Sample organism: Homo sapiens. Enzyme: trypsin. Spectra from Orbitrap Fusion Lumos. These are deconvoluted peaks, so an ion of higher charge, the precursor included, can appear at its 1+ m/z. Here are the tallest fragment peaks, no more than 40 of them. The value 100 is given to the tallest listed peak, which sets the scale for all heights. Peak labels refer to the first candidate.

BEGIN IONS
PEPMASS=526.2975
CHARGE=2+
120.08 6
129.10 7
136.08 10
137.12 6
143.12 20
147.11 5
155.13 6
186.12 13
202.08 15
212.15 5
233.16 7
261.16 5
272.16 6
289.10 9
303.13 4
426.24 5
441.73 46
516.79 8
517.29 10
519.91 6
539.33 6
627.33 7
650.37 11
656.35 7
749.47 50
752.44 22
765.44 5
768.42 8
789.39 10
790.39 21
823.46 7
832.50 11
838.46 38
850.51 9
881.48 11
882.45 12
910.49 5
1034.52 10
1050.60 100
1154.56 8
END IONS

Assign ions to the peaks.
m/z 155.13: y(1) +K[+8.0142]
m/z 212.15: y(2) +G
m/z 426.24: y(4) +VD
m/z 539.33: y(5) +L
m/z 749.47: y(7) +PI
m/z 850.51: y(8) +T
m/z 202.08: b(2) +SN
m/z 303.13: b(3) +T
m/z 137.12: y(1)-H2O
m/z 261.16: y(5)-H2O^2
m/z 832.50: y(8)-H2O
m/z 517.29: parent-H2O^2

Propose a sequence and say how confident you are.
SNTPILVDGK[+8.0142] 99%

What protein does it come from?
Glucose-6-phosphate isomerase (GPI, P06744), residues 107 to 116.

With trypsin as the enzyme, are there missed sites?
No.